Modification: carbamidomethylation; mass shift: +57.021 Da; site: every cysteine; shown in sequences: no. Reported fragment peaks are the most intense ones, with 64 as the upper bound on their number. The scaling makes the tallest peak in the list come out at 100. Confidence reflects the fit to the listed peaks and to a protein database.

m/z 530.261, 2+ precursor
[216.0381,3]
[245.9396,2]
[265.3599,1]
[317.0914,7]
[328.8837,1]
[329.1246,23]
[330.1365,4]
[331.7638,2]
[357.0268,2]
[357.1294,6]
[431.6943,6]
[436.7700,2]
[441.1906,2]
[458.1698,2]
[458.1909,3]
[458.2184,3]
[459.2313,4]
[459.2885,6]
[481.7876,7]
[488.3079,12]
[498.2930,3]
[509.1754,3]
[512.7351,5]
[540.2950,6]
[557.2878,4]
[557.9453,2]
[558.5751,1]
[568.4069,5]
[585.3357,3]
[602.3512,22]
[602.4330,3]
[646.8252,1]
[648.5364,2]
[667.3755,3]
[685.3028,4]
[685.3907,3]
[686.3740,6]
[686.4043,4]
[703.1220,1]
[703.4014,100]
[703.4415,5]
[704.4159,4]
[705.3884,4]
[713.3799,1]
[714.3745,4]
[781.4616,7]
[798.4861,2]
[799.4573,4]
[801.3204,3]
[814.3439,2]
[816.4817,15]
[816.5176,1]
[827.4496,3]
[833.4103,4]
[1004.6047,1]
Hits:
* Y(+79.97)ITNLEVK, 0.50
* Y(+79.97)LTNLEVK, 0.50
The I/L forms fit the peaks equally well.
Fragment annotation, taking the likeliest candidate: a(1)+ (216.0381) | a(2)+ (329.1246) | b(3)+ (458.1698) | y(4)+ (488.3079) | y(5)+ (602.3512) | b(5)+ (685.3028) | y(6)-H2O+ (685.3907) | y(6)-NH3+ (686.3740) | y(6)+ (703.4014) | y(7)-H2O+ (798.4861) | y(7)-NH3+ (799.4573) | b(6)+ (814.3439) | y(7)+ (816.4817)

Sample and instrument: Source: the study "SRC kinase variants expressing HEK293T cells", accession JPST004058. The sample was prepared from Homo sapiens. Recorded for this sample: strain: HEK293T; material: cell lysate; extract: TiO2 phosphopeptide enrichment. Digestion enzyme: trypsin.